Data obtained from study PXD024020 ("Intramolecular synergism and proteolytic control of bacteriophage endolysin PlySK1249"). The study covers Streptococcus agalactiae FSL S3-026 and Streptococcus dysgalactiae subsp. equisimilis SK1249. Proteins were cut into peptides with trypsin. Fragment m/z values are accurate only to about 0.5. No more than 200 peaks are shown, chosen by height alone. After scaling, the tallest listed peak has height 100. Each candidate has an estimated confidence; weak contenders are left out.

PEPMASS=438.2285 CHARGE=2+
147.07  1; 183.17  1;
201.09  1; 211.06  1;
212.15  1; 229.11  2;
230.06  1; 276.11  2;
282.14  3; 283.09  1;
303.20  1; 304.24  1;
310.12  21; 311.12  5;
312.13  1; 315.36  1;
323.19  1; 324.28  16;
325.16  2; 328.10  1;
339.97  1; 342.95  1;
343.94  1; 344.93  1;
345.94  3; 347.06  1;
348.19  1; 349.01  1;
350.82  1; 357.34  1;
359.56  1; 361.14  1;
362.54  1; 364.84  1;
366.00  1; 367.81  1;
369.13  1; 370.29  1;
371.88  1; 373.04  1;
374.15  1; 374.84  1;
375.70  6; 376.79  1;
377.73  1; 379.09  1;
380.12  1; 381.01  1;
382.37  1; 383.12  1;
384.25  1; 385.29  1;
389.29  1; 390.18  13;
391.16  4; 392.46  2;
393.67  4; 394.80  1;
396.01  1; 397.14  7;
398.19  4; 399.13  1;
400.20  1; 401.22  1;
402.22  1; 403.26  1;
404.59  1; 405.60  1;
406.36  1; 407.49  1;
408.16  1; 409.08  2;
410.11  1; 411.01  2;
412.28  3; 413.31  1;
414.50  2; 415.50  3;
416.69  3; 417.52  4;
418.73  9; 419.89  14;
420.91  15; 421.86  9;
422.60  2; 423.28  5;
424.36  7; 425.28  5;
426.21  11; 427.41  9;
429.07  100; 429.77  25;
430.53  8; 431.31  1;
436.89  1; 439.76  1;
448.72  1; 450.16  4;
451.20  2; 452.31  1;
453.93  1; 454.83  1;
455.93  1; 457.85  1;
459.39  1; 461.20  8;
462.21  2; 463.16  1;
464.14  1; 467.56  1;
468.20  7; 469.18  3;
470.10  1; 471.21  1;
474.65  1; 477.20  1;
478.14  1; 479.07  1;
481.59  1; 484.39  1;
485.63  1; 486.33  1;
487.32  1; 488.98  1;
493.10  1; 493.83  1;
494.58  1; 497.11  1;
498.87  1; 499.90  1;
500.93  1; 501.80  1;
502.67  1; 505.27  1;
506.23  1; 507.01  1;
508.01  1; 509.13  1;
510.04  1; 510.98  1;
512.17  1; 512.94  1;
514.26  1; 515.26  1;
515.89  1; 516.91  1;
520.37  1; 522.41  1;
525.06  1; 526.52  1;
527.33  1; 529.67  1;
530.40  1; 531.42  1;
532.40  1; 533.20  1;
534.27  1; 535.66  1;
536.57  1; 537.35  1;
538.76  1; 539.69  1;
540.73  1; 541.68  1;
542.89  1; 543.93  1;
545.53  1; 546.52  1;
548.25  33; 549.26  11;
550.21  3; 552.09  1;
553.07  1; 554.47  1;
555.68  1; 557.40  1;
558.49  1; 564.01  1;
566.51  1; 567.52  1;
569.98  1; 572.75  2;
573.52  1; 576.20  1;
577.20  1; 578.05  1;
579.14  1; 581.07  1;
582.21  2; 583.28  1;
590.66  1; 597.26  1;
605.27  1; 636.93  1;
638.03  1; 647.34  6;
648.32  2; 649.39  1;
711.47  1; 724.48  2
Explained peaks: 276.11 -> y2 +EK, 390.18 -> y3 +N, 461.20 -> y4 +A, 548.25 -> y5 +S, 647.34 -> y6 +V, 324.28 -> y6 2+, 310.12 -> b3-H2O, 397.14 -> b4-H2O, 468.20 -> b5-H2O, 429.07 -> prec-H2O 2+, 391.16 -> y3 isotope, 462.21 -> y4 isotope, 469.18 -> b5-H2O isotope, 549.26 -> y5 isotope, 648.32 -> y6 isotope
Proposed peptide: EVVSANEK, high
Molecular formula: C36H62N10O15
Explained intensity: 46%
Order not shown by the fragments: E1-V2, E7-K8